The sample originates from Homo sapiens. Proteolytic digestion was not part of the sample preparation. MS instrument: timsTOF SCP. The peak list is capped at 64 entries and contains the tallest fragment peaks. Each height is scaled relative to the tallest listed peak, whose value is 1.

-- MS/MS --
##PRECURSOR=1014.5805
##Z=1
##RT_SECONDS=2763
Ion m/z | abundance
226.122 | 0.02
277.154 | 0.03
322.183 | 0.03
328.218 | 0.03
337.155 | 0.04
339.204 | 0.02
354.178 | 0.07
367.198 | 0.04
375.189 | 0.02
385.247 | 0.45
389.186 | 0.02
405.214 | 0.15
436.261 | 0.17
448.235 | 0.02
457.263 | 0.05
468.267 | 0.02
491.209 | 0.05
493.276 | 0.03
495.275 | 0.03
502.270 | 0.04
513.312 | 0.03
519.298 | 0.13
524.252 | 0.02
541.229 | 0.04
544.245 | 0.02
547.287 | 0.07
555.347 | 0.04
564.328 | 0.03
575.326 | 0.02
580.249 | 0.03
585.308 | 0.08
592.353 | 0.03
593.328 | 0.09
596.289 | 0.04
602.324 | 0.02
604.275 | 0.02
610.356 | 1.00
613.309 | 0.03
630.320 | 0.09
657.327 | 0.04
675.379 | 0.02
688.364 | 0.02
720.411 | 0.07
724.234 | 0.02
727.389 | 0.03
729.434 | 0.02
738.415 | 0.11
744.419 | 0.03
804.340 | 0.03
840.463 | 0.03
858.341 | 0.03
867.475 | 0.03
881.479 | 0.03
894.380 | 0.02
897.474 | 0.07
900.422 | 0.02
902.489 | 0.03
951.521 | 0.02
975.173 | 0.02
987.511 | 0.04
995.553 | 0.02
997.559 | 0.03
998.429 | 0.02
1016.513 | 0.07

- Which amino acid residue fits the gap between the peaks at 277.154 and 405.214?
  A gap of 128.060 fits glutamine (Q), residue mass 128.059.

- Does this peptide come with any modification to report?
  None to report.

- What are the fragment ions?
  385.247: y4, 513.312: y5 +Q, 610.356: y6 +P, 738.415: y7 +Q, 277.154: b2 +YI, 405.214: b3 +Q, 502.270: b4 +P, 630.320: b5 +Q, 727.389: b6 +P, 840.463: b7 +L, 897.474: b8 +G, 593.328: y6-NH3, 613.309: b5-NH3, 602.324: a5, 997.559: prec-NH3, 226.122: internal QP, 339.204: internal IQP, 354.178: internal QPQ, 436.261: internal PQPL, 493.276: internal PQPLG

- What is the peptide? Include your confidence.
  YIQPQPLGV (99%)

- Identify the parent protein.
  Aldehyde dehydrogenase family 3 member A2 (ALDH3A2, P51648), residues 96 to 104.

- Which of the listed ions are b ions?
  b2, b3, b4, b5, b6, b7 and b8.

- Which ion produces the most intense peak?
  The ion y6 accounts for m/z 610.356: the last 6 residues (PQPLGV), charge 1+.